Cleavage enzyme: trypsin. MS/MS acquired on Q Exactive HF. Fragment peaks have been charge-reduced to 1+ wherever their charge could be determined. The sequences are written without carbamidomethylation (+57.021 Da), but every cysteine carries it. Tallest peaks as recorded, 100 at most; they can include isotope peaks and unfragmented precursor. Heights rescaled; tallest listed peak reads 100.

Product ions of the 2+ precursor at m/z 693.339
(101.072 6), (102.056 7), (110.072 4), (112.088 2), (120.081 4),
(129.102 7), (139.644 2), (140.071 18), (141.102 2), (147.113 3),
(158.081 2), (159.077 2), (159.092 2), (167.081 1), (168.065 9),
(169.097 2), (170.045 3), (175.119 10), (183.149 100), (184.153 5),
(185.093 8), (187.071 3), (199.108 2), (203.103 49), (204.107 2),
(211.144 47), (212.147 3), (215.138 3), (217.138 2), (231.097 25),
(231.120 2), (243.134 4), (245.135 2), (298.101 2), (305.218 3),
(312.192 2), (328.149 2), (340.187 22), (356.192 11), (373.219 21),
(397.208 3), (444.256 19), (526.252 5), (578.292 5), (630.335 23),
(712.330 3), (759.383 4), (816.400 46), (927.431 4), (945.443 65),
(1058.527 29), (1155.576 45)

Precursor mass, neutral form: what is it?
First m/z − 1.00728, then × 2: 1384.663 Da.

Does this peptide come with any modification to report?
No, nothing to report.

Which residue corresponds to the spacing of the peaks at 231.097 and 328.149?
The peaks are 97.052 apart, matching proline (P) with residue mass 97.053.

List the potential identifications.
TEPLEGEWAPTR
Probability: 99%

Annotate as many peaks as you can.
- imm E, 102.06
- imm R-NH3, 112.09
- internal-AP-CO, 141.10
- internal-EG-CO, 159.08
- imm W, 159.09
- internal-AP, 169.10
- y(1), 175.12
- internal-PL-CO, 183.15
- internal-PL-CO M+1, 184.15
- internal-EG, 187.07
- internal-PT, 199.11
- a(2), 203.10
- a(2) M+1, 204.11
- internal-PL, 211.14
- internal-PL M+1, 212.15
- internal-LE-CO, 215.14
- b(2), 231.10
- internal-LE, 243.13
- b(3), 328.15
- internal-EPL, 340.19
- y(3)-NH3, 356.19
- y(3), 373.22
- internal-PLEG, 397.21
- y(4), 444.26
- internal-PLEGE, 526.25
- y(10)++, 578.29
- y(5), 630.34
- internal-PLEGEW, 712.33
- y(6), 759.38
- y(7), 816.40
- y(8)-H2O, 927.43
- y(8), 945.44
- y(9), 1058.53
- y(10), 1155.58

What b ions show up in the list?
b2 and b3.